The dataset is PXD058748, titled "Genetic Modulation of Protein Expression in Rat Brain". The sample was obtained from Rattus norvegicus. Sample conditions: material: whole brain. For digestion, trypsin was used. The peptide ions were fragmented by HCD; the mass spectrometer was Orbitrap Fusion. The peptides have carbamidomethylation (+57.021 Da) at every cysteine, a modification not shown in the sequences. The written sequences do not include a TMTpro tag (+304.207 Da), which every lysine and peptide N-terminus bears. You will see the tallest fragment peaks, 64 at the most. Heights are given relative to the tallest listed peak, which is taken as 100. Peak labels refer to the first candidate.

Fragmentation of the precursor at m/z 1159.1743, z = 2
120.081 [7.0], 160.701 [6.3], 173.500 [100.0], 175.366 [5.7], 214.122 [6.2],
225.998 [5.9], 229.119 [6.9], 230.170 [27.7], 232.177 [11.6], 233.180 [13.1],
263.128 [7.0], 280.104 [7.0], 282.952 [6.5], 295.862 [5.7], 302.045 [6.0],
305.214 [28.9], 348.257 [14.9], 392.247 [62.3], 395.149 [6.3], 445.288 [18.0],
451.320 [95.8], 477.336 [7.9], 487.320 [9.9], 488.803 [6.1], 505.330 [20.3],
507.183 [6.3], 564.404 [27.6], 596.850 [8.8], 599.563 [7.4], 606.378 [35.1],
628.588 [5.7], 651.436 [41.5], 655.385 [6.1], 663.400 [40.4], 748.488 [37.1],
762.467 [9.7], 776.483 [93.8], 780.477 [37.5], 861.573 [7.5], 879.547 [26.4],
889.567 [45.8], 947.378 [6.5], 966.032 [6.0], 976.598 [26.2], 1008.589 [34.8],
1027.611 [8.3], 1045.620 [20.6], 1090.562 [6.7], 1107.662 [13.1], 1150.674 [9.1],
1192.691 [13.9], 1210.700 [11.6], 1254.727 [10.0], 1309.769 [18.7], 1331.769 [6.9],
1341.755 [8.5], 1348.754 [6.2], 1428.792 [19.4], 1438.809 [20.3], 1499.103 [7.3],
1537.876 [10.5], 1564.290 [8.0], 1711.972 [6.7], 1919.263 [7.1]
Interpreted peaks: y1 +K (451.320), y2 +I (564.404), y3 +S (651.436), y4 +E (780.477), y5 +V (879.547), y6 +E (1008.589), y7 +V (1107.662), y8 +F (1254.727), y9 +S (1341.755), y10 +S (1428.792), y13 +GLL (1711.972), b1 +S (392.247), b2 +L (505.330), b3 +T (606.378), b4 +G (663.400), b5 +L (776.483), b6 +L (889.567), b7 +S (976.598), b9 +SF (1210.700), b10 +V (1309.769), b11 +E (1438.809), b12 +V (1537.876), y4-H2O (762.467), b2-H2O (487.320), b8-H2O (1045.620), b9-H2O (1192.691), a2 (477.336), a5 (748.488), a6 (861.573), precursor-NH3²⁺ (1150.674), int(VE) (229.119), imm. F (120.081), whole tag (305.214)
Peptide: SLTGLLSSFVEVESIK
Certainty: 0.99
PTMs: only the fixed ones; Molecular formula: C93[13C]14H179N19[15N]4O32; Calculated mass: 2316.3438 Da; Intensity explained: 71%; Bond coverage: 15 of 15; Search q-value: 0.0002; Neutral mass: 2316.334 Da